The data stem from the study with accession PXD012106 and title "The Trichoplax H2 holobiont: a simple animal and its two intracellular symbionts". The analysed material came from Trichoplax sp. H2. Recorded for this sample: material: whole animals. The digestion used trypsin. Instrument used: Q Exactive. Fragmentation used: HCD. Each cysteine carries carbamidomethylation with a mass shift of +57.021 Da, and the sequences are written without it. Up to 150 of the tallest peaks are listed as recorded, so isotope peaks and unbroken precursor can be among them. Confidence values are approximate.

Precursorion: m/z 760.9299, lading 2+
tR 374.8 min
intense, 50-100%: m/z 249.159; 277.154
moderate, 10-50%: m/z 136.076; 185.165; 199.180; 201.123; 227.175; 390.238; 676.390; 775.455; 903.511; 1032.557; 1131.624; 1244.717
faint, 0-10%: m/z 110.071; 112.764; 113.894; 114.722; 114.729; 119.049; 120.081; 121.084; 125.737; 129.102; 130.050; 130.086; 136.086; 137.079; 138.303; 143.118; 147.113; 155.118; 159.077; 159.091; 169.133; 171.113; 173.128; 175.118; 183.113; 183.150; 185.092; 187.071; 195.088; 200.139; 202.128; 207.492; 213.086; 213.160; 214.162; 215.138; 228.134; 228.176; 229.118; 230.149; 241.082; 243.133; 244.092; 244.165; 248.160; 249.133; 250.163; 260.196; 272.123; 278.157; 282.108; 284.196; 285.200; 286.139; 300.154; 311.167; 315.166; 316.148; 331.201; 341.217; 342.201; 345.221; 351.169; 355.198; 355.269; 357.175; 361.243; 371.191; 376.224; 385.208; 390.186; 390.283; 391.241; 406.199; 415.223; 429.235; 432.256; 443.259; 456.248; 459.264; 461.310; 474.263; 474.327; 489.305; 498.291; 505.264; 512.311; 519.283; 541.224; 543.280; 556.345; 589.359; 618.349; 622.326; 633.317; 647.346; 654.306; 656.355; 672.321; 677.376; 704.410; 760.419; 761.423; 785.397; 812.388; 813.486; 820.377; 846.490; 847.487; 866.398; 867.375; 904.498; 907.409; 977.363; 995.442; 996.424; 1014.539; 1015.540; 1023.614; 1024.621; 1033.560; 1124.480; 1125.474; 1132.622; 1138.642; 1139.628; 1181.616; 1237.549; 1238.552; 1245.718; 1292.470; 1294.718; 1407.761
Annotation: 147.113 y1 +K; 248.160 y2 +T; 361.243 y3 +I; 474.327 y4 +L; 589.359 y5 +D; 676.390 y6 +S; 775.455 y7 +V; 846.490 y8 +A; 903.511 y9 +G; 1032.557 y10 +E; 1131.624 y11 +V; 1244.717 y12 +L; 1407.761 y13 +Y; 277.154 b2 +IY; 390.238 b3 +L; 489.305 b4 +V; 618.349 b5 +E; 129.102 y1-H2O; 130.086 y1-NH3; 230.149 y2-H2O; 443.259 y9-H2O++; 1014.539 y10-H2O; 249.159 a2; 461.310 a4; 143.118 int AV-CO; 159.077 int EG-CO; 171.113 int AV; 185.165 int LV-CO; 187.071 int EG; 199.180 int LI-CO; 201.123 int VE-CO; 213.160 int LV; 215.138 int IT; 227.175 int LI; 228.134 int GAV; 229.118 int VE; 286.139 int VEG; 315.166 int GAVS; 316.148 int SDL; 342.201 int LVE; 357.175 int VEGA; 376.224 int YLV; 429.235 int SDLI; 505.264 int YLVE; 136.076 imm Y; 137.079 imm Y iso1; 202.128 int VE-CO iso1; 214.162 int LV iso1; 228.176 int LI iso1; 250.163 a2 iso1; 278.157 b2 iso1; 391.241 b3 iso1; 847.487 y8 iso1; 1015.540 y10-H2O iso1; 1033.560 y10 iso1; 1132.622 y11 iso1; 1245.718 y12 iso1
Matches:
  IYLVEGAVSDLITK, very strong, 99%
Modified residues: none
Mass error: -3.0 ppm
Intensity explained: 76%
Backbone bonds with an ion: 13 of 13
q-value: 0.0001
Protein match: Uncharacterized protein (TRIADDRAFT_63110, B3RW74)